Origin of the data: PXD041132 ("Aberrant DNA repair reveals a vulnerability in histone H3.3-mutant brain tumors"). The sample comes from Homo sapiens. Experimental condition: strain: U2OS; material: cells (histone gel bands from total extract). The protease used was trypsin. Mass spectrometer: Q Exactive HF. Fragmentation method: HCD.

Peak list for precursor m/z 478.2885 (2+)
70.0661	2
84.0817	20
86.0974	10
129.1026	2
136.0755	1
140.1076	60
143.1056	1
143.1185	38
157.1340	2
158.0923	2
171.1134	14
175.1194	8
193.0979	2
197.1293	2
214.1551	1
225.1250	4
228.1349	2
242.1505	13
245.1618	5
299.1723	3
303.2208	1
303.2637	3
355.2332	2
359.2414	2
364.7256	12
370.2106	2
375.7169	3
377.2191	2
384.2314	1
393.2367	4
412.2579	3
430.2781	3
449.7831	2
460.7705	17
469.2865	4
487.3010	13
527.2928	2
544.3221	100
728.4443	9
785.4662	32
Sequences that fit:
* GLGK[Propionyl]GGAK[Propionyl]R (0.90)
Modified residues: propionylation on K4 and propionylation on K8
Molecular formula: C41H74N14O12
Calculated mass: 954.5611 Da
Precursor mass error: +1.4 ppm
Intensity explained: 68%
Bonds covered: 8 of 8
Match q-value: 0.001
What each peak is:
70.0661	2 ?
84.0817	20 ?
86.0974	10 Imm-L/I
129.1026	2 ?
136.0755	1 ?
140.1076	60 ?
143.1056	1 ?
143.1185	38 a2
157.1340	2 ?
158.0923	2 y1-NH3
171.1134	14 b2
175.1194	8 y1
193.0979	2 ?
197.1293	2 ?
214.1551	1 GK[Propionyl]-CO internal
225.1250	4 ?
228.1349	2 b3
242.1505	13 GK[Propionyl] internal
245.1618	5 ?
299.1723	3 b7(2+)
303.2208	1 ?
303.2637	3 ?
355.2332	2 LGK[Propionyl] internal
359.2414	2 y2
364.7256	12 y6(2+)
370.2106	2 K[Propionyl]GGA internal
375.7169	3 ?
377.2191	2 ?
384.2314	1 ?
393.2367	4 y7(2+)
412.2579	3 b4
430.2781	3 y3
449.7831	2 y8(2+)
460.7705	17 ?
469.2865	4 precursor-H2O(2+)
487.3010	13 y4
527.2928	2 y5-NH3
544.3221	100 y5
728.4443	9 y6
785.4662	32 y7